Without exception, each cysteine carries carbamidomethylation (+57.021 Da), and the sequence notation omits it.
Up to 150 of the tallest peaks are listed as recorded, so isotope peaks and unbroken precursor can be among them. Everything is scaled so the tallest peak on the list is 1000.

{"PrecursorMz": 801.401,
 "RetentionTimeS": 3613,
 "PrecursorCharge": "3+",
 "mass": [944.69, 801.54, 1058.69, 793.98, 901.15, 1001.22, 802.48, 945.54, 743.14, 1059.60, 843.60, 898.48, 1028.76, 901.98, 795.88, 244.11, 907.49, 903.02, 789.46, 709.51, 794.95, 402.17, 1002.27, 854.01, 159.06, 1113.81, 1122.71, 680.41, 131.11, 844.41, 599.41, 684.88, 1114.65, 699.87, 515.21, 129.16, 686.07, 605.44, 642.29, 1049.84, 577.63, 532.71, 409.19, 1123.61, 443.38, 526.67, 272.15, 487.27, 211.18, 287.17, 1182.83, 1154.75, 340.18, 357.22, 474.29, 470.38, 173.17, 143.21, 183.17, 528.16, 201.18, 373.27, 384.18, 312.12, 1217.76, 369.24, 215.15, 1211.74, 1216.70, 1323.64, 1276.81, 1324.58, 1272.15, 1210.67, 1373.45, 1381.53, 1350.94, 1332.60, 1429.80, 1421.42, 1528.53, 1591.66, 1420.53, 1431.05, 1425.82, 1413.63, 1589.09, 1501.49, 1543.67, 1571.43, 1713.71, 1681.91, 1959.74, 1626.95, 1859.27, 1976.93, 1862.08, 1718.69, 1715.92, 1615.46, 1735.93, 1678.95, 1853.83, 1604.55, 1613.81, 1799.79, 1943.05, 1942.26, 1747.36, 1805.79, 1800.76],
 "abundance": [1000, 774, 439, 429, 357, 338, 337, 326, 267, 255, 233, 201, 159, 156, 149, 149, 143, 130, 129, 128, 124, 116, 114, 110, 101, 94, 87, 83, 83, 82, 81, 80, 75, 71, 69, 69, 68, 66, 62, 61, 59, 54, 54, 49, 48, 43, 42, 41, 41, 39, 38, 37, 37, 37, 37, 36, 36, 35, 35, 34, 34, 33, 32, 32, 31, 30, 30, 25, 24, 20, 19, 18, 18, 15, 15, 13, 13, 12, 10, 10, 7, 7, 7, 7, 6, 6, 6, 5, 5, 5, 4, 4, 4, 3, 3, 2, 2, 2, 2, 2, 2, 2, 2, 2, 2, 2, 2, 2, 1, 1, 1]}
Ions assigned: 131.11 = a2; 159.06 = b2; 384.18 = b4-H2O; 402.17 = b4; 443.38 = y7²⁺; 487.27 = a5; 515.21 = b5; 642.29 = y11²⁺; 699.87 = y12²⁺; 793.98 = y14²⁺; 843.60 = y15²⁺; 901.15 = y16²⁺; 944.69 = y17²⁺; 1001.22 = y18²⁺; 1058.69 = y19²⁺; 1122.71 = y20²⁺; 1154.75 = y10
First choice: SAQDLSDVSTDEVGIPLRNTER (0.99)
PTMs: none
Chemical formula: C98H164N30O40
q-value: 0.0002
Protein: Sorbin and SH3 domain-containing protein 1 (Sorbs1, Q62417)
Residues: 204-225
Species: Mus musculus
Observed mass: 2401.181 Da
Residues the ladder does not order: S1-A2, S9-T10, V13-I15, P16-R22

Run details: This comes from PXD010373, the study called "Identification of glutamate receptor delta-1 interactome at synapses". Derived from Mus musculus. enzyme=trypsin. Peptides were fragmented with HCD and the spectra were recorded on Orbitrap Fusion Lumos. Fragment m/z values are accurate only to about 0.5.